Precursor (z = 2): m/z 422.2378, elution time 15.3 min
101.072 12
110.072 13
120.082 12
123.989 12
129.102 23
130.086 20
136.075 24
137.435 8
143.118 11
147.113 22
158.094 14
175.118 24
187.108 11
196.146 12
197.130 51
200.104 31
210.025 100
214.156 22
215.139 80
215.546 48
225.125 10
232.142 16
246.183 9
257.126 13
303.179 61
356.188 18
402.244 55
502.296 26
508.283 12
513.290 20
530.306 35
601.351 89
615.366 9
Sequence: ELAQVAGR
Certainty: 99%
Alternative assignments: none
Molecular formula: C35H62N12O12 | Monoisotopic mass: 842.4610 Da | Precursor mass error: +0.0 ppm | Intensity explained: 46% | Bonds covered: 6 of 7 | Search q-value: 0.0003 | Protein match: MCE family protein 4D (mce4D, O53541) | Organism: Mycobacterium tuberculosis | Observed mass: 842.461 Da | Order not fixed by the main ion series: E1-L2
Assigned peaks: 601.351 is y6, 215.139 is a2, 303.179 is y3, 402.244 is y4, 530.306 is y5, 200.104 is AQ internal, 175.118 is y1, 232.142 is y2, 158.094 is y1-17, 101.072 is imm. Q, 225.125 is b2-18

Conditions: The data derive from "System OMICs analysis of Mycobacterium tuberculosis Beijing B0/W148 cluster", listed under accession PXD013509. The sample is from Mycobacterium tuberculosis. Sample conditions: material: cells; medium: Middlebrook 7H9 with OADC; extract: whole-cell lysate, in-gel trypsin digest. Peptides were generated by digestion with trypsin. What were the spectra measured on? Q Exactive.